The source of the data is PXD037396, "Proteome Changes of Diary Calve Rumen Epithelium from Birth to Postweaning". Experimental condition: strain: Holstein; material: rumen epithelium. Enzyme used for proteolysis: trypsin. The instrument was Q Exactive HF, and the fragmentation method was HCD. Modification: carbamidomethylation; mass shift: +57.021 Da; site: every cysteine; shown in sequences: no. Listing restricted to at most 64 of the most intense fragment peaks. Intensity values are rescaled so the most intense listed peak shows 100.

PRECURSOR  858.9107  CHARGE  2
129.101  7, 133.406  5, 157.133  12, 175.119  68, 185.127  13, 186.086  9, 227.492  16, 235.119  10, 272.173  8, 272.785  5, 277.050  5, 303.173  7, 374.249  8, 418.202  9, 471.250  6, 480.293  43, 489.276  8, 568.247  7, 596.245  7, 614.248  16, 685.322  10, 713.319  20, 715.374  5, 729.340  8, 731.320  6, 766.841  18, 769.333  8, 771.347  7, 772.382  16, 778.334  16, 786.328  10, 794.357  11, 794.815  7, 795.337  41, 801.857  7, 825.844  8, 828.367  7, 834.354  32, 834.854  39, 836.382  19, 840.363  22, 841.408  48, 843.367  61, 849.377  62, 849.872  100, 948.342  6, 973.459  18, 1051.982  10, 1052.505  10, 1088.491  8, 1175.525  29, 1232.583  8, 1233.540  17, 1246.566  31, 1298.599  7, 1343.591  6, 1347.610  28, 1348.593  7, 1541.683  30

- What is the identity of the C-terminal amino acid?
  R (arginine).

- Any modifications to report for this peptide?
  No modifications to list.

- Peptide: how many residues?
  Length: 17 residues.

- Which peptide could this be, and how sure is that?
  ALGQTASDNSGPEDAKR
How sure: 0.99

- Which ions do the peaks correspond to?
  157.133 a(2), 175.119 y(1), 185.127 b(2), 374.249 y(3), 471.250 b(5), 489.276 y(4), 715.374 y(6), 729.340 y(14)-H2O++, 766.841 y(15)++, 772.382 y(7), 841.408 y(8)-H2O, 973.459 y(9), 1088.491 y(10), 1175.525 y(11), 1246.566 y(12), 1343.591 b(14), 1347.610 y(13)